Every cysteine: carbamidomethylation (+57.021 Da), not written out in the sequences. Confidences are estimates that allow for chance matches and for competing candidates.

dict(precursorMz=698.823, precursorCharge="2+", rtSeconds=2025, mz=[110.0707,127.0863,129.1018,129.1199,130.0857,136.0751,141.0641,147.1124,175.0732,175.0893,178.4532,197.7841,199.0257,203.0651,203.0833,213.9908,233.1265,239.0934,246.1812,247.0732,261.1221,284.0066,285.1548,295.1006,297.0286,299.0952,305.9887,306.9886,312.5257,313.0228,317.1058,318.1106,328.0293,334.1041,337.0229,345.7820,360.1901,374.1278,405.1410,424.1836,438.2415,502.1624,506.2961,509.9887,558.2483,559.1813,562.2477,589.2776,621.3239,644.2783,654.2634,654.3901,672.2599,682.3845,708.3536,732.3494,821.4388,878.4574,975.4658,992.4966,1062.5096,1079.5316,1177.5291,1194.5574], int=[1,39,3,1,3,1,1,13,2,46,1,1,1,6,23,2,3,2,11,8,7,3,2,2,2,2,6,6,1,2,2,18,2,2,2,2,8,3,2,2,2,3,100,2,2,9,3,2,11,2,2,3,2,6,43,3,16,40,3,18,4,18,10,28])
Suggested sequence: AMDSNGLSDPYVK - 99%
PTMs: none
Elemental formula: C59H93N15O22S
Calculated mass: 1395.6340 Da
Share of listed intensity explained: 81%
Bonds covered: 10 of 12
Organism: Homo sapiens
Annotation:
147.1124,y1
246.1812,y2
506.2961,y4
621.3239,y5
708.3536,y6
821.4388,y7
878.4574,y8
992.4966,y9
1079.5316,y10
1194.5574,y11
203.0833,b2
318.1106,b3
405.1410,b4
129.1018,y1-H2O
130.0857,y1-NH3
975.4658,y9-NH3
1062.5096,y10-NH3
1177.5291,y11-NH3
502.1624,b5-NH3
559.1813,b6-NH3
672.2599,b7-NH3
175.0893,a2
203.0651,internal DS
233.1265,internal PY-CO
247.0732,internal MD
261.1221,internal PY
285.1548,internal NGL
299.0952,internal DSN-H2O
317.1058,internal DSN
334.1041,internal MDS
360.1901,internal PYV
374.1278,internal DSNG
136.0751,imm Y

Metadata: Sample origin: Homo sapiens. Proteins were subjected to digestion with trypsin. The experiment used HCD for fragmentation.